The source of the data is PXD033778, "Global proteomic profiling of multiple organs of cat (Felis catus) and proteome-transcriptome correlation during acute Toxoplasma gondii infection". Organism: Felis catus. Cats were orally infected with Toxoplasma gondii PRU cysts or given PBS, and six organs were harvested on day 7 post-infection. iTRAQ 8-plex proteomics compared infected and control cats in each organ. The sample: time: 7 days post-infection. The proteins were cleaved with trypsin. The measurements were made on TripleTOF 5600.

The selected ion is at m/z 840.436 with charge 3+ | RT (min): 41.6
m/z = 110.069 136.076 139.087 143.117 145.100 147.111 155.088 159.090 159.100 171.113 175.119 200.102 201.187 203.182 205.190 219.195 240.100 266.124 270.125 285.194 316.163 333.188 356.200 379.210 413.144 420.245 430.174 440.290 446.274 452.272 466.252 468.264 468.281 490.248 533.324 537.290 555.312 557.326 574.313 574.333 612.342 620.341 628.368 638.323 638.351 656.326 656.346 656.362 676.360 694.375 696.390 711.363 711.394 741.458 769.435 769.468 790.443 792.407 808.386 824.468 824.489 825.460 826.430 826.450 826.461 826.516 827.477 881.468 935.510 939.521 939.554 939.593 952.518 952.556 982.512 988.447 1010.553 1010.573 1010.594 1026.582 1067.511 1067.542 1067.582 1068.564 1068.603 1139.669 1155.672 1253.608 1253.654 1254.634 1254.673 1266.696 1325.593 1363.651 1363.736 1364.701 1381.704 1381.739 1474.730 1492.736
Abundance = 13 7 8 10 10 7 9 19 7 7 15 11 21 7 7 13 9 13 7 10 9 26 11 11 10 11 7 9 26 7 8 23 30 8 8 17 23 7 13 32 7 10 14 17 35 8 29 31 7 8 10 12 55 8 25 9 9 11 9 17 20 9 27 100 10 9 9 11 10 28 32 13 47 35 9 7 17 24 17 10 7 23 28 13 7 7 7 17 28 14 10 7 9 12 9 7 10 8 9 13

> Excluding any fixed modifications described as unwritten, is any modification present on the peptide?
Yep: an iTRAQ 8-plex tag on the N-terminus.

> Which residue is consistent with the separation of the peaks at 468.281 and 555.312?
The distance between the peaks is 87.031, which fits the residue mass of serine (S), 87.032.

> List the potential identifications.
(itraq8)-YSTIGLAQQWDQLHQLGTR (confidence 0.90)

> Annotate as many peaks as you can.
110.069  immonium H
136.076  immonium Y
143.117  int IG-CO
159.090  immonium W
171.113  int IG
175.119  y1
200.102  int AQ
266.124  int HQ
316.163  y3-NH3
333.188  y3
356.200  y6 2+
379.210  int QLH
430.174  int QWD
446.274  y4
468.264  y8-NH3 2+
468.281  b1
537.290  b2-H2O
555.312  b2
574.333  y5
628.368  a3
638.351  b3-H2O
656.362  b3
694.375  y6-NH3
711.394  y6
769.435  b4
824.468  y7
826.461  b5
935.510  y8-NH3
939.554  b6
952.518  y8
1010.573  b7
1067.542  y9
1253.654  y10
1266.696  b9
1381.704  y11
1492.736  y12-NH3

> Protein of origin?
Spectrin alpha, erythrocytic 1 (SPTA1, A0ABI7X200), residues 2250 to 2268.

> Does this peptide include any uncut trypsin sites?
Zero.

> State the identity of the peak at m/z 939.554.
The peak at m/z 939.554 is assigned to b6, which represents the first 6 residues (YSTIGL), charge 1+.